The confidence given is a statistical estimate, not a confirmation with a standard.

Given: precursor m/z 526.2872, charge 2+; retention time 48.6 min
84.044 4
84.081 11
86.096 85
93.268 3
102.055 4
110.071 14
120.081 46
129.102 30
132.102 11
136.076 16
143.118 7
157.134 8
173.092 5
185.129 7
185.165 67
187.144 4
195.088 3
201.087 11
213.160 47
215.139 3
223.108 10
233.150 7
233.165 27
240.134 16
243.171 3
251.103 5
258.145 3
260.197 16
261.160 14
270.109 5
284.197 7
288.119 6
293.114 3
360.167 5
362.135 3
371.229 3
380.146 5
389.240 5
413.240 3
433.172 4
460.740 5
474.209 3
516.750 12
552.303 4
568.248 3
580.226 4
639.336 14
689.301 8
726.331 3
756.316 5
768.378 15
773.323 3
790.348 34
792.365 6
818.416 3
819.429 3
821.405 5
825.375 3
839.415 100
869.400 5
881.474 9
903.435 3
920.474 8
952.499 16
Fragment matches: 132.102 y1+ +I | 260.197 y2+ +K | 389.240 y3+ +E | 552.303 y4+ +Y | 639.336 y5+ +S | 768.378 y6+ +E | 839.415 y7+ +A | 952.499 y8+ +L | 213.160 b2+ +VL | 284.197 b3+ +A | 413.240 b4+ +E | 920.474 b8+ | 460.740 b8++ | 243.171 y2-NH3+ | 371.229 y3-H2O+ | 821.405 y7-H2O+ | 185.165 a2+ | 157.134 int LA-CO | 173.092 int AE-CO | 185.129 int LA | 201.087 int AE | 240.134 int EK-H2O | 251.103 int SY | 258.145 int EK | 270.109 int AES-H2O | 288.119 int AES | 293.114 int YE | 362.135 int ESY-H2O | 380.146 int ESY | 84.044 immonium E-H2O | 84.081 immonium K-NH3 | 86.096 immonium L/I | 102.055 immonium E | 136.076 immonium Y
Top hit: VLAESYEKI
Certainty: high, 99%
Alternative assignments: -
Modifications: none | Molecular formula: C48H78N10O16 | Theoretical neutral mass: 1050.5597 Da | Precursor error: +0.1 ppm | Intensity explained: 65% | Bonds covered: 8 of 8 | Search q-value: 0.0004 | Protein: Iron-responsive element-binding protein 2 (IREB2, P48200) | Protein positions: 870-878 | Species: Homo sapiens | Residues whose order the peaks leave open: none
Looks chimeric with: FLTSQNHGF (2+), giving 223.108 y2+ | 261.160 b2+ | 360.167 y3+ | 474.209 y4+ | 689.301 y6+ | 790.348 y7+ | 903.435 y8+

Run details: Organism of origin: Homo sapiens. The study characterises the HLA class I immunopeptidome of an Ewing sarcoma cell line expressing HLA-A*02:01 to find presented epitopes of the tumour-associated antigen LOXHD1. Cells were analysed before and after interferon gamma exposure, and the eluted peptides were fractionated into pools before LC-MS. The experiment did not involve protease digestion of the sample. The mass spectrometer used was Orbitrap Fusion, with HCD as the fragmentation method.